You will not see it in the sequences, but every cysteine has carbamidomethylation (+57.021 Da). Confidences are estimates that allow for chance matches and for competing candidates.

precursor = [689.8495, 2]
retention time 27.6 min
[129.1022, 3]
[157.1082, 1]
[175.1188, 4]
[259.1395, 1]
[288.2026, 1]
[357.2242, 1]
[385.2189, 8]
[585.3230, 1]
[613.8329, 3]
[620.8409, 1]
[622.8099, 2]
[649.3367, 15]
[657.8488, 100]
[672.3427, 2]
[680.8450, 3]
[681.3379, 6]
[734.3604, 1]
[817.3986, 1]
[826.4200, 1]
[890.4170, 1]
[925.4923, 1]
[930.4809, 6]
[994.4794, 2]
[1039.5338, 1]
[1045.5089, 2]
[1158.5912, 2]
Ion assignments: 157.1082 y1-H2O, 175.1188 y1, 259.1395 y2-NH3, 357.2242 a3, 385.2189 b3, 657.8488 precursor-CH4SO 2+, 680.8450 precursor-H2O 2+, 681.3379 precursor-NH3 2+, 734.3604 y6, 817.3986 y7-CH4SO, 826.4200 b7-CH4SO, 890.4170 b7, 925.4923 b8-CH4SO, 930.4809 y8-CH4SO, 994.4794 y8, 1039.5338 b9-CH4SO, 1045.5089 y9-CH4SO, 1158.5912 y10-CH4SO
Putative peptide: RLDLM(+15.99)MNVNTR
Posterior probability: 85%
Modified residues: oxidation on M5; Molecular formula: C55H99N19O18S2; Precursor error: -0.9 ppm; Bond coverage: 4 of 10; From protein: Hydroxysteroid dehydrogenase-like protein 2 (HSDL2, Q6YN16); Residues: 117-127; Species: Homo sapiens

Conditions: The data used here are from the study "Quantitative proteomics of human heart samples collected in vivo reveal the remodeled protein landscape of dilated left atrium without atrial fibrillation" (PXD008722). The specimen is from Homo sapiens. Recorded for this sample: material: right atrium biopsy; clinical group: mitral valve regurgitation; fraction: 7. Cleavage enzyme: trypsin. Instrument = Q Exactive; fragmentation = HCD.